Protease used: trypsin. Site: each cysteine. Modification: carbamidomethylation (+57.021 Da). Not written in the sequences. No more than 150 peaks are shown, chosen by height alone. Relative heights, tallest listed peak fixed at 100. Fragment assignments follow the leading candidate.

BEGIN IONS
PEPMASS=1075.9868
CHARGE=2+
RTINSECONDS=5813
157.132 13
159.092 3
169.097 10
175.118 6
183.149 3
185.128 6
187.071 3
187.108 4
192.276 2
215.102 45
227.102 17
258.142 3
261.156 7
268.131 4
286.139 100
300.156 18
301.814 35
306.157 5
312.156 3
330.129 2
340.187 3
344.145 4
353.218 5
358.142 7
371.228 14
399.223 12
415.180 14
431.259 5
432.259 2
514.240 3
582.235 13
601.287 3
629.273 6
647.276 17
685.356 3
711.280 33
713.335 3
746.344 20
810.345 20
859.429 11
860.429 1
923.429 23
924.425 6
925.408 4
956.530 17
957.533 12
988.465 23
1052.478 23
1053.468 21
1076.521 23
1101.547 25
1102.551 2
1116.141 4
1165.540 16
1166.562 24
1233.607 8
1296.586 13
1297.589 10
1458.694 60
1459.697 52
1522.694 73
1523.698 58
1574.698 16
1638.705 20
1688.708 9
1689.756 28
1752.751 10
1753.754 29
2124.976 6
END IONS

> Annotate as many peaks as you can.
175.118 y1
306.157 y2
582.235 y4
711.280 y5
810.345 y6
923.429 y7
1052.478 y8
1165.540 y9
1296.586 y10
713.335 y11++
1522.694 y12
1752.751 y14
215.102 b2
286.139 b3
399.223 b4
514.240 b5
629.273 b6
647.276 y5-CH4SO
746.344 y6-CH4SO
859.429 y7-CH4SO
1458.694 y12-CH4SO
268.131 b3-H2O
187.108 a2
258.142 a3
371.228 a4
157.132 int. AI-CO
185.128 int. AI
187.071 int. DA
227.102 int. PE
300.156 int. DAI
344.145 int. IDD
358.142 int. PEM
415.180 int. DAID
860.429 y7-CH4SO M+1
924.425 y7 M+1
1297.589 y10 M+1
1459.697 y12-CH4SO M+1
1523.698 y12 M+1

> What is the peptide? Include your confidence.
#1 VDAIDDPEMLELVEM[Oxidation]EMR (95%)
#2 VDAIDDPEMLELVEMEM[Oxidation]R (5%)
The doubt is over which residue is modified.

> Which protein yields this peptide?
Elongation factor Tu (SMACR_02588, A0A8S8ZRP3), residues 226 to 243.

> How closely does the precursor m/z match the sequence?
Using the theoretical m/z of 1075.9863, one obtains an error of +0.4 ppm.

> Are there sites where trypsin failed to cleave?
No.

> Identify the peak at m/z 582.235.
The ion at m/z 582.235 is y4, corresponding to the last 4 residues (MEMR), charge 1+.